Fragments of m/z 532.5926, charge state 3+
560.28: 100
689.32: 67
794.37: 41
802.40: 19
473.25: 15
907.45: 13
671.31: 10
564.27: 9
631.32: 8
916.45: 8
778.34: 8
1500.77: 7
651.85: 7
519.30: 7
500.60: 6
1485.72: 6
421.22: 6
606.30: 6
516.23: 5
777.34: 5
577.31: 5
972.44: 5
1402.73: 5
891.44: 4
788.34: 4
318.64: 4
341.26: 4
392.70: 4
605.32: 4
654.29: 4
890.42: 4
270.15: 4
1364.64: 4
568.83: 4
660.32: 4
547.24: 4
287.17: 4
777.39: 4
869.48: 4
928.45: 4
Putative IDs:
#1 CKPGFFNLESSNPR, probability 0.90
Chemical formula: C70H106N20O21S
Precursor mass error: -0.2 ppm
Source protein: Laminin subunit gamma-1 (LAMC1, P11047)
Protein positions: 477-490
Precursor neutral mass: 1594.756 Da
Residues the ladder does not order: C1-F6, S11-R14
Fragment ions: y4 at 473.25, y5 at 560.28, y6 at 689.32, y7 at 802.40, y8 at 916.45, b7 at 794.37, b8 at 907.45, y6-H2O at 671.31, y7-H2O^2+ at 392.70, b5-NH3 at 516.23, b7-NH3 at 777.34, b8-NH3 at 890.42, b12-NH3^2+ at 654.29

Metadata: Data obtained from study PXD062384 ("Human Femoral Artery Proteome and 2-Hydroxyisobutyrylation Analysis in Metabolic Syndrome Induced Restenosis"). Sample species: Homo sapiens. Proteolysis was carried out with trypsin. Instrument for these spectra: timsTOF Pro. Multiply charged fragments may be listed at their singly charged m/z, since the data were charge-deconvoluted.